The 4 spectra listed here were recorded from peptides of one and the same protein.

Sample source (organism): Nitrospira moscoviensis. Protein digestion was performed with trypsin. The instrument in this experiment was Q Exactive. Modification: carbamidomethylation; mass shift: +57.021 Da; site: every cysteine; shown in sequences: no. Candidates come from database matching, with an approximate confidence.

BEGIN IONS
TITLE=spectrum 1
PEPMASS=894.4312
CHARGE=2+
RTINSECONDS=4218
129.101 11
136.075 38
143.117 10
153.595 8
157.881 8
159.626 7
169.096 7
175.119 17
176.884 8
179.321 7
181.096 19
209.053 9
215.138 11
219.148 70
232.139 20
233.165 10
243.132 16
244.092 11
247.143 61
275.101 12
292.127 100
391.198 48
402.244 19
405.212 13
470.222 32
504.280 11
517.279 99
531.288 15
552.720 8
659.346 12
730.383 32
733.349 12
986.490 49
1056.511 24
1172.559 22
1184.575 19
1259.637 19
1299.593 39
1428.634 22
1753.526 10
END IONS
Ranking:
  VFLEDQYYAQEGLGR: secure, 99%
Assigned peaks:
immonium Y	136.075
y1	175.119
internal-LE-CO	215.138
a2	219.148
y2	232.139
internal-LE	243.132
internal-DQ	244.092
b2	247.143
y4	402.244
y5	531.288
y6	659.346
y7	730.383
y9	1056.511
y10	1184.575
y11	1299.593
y12	1428.634
Likely interfering peptide: YQVLLGEPGVTDPAAMK, charge 2, m/z 894.96; its peaks: b2 292.127, b3 391.198, b4 504.280, y5 517.279, y7 733.349, y10 986.490, y12 1172.559

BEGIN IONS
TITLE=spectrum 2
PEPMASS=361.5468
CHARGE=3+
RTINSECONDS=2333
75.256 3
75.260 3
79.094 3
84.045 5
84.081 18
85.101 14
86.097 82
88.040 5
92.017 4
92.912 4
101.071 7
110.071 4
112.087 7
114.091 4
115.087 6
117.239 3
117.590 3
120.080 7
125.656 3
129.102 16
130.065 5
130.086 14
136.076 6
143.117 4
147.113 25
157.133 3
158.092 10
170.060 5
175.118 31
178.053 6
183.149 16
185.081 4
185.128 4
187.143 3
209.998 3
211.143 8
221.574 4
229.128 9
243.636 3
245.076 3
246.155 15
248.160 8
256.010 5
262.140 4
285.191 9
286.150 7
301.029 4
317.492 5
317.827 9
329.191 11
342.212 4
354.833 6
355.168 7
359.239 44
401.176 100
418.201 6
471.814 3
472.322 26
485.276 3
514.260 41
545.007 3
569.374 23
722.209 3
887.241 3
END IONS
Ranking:
  REDIPLLAR: secure, 99%
Assigned peaks:
immonium E-H2O	84.045
immonium L/I	86.097
immonium D	88.040
immonium R-NH3	112.087
internal-LA-CO	157.133
y1-NH3	158.092
y1	175.118
internal-IP-CO	183.149
internal-LA	185.128
internal-IP	211.143
y2-NH3	229.128
internal-ED	245.076
y2	246.155
y5^2	285.191
b2	286.150
y3-NH3	342.212
y3	359.239
b3	401.176
y4	472.322
b4	514.260
y5	569.374

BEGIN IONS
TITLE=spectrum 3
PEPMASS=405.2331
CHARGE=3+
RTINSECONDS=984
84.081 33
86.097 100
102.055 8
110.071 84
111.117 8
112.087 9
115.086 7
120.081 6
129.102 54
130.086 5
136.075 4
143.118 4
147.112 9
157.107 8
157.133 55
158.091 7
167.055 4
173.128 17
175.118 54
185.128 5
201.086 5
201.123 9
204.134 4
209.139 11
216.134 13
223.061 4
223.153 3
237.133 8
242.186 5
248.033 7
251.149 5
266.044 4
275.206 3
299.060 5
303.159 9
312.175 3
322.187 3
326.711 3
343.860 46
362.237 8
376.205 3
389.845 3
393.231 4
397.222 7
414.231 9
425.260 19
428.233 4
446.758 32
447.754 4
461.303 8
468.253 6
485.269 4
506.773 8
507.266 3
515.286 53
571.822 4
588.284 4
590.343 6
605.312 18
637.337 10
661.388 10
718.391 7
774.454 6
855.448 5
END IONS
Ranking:
  AIHVRPDLHR: secure, 99%
Assigned peaks:
immonium L/I	86.097
immonium H	110.071
immonium R-NH3	112.087
y1-H2O	157.107
a2	157.133
y1-NH3	158.091
y1	175.118
b2	185.128
internal-HV-CO	209.139
internal-IH-CO	223.153
internal-HV	237.133
internal-IH	251.149
y2	312.175
b3	322.187
y8^3	343.860
internal-HVR	393.231
y6^2	397.222
y3	425.260
y7^2	446.758
internal-VRPD	468.253
y8-NH3^2	506.773
y8^2	515.286
y9^2	571.822
y5	637.337

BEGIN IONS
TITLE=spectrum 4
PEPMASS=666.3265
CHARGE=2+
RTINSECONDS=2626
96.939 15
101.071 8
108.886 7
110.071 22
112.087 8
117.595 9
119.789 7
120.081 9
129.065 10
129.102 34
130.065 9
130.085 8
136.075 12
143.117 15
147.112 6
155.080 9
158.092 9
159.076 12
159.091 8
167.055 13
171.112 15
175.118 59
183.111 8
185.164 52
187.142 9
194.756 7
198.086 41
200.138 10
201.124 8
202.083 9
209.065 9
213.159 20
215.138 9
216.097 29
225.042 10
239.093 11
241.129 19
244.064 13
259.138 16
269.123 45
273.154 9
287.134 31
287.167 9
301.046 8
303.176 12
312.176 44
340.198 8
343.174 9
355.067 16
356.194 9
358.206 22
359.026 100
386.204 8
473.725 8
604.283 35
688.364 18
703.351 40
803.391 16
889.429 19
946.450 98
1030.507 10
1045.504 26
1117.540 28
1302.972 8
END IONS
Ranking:
  AGSAVGWVYEHR: secure, 99%
Assigned peaks:
a2	101.071
immonium H	110.071
immonium R-NH3	112.087
b2	129.065
immonium Y	136.075
internal-AV-CO	143.117
y1-NH3	158.092
internal-SA	159.076
immonium W	159.091
internal-AV	171.112
y1	175.118
b3-H2O	198.086
b3	216.097
a4	259.138
b4-H2O	269.123
b4	287.134
y2	312.176
internal-VGW	343.174
a5	358.206
b5	386.204
y7^2	473.725
y4	604.283
y5	703.351
y6	889.429
y7	946.450

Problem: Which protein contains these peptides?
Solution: Nif-specific regulatory protein NifA (nifA, A0A0K2GIZ6).

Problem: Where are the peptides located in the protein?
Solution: AGSAVGWVYEHR (79-90), AIHVRPDLHR (91-100), VFLEDQYYAQEGLGR (103-117), REDIPLLAR (373-381).

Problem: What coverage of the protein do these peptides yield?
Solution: 9% (46 of 508 residues).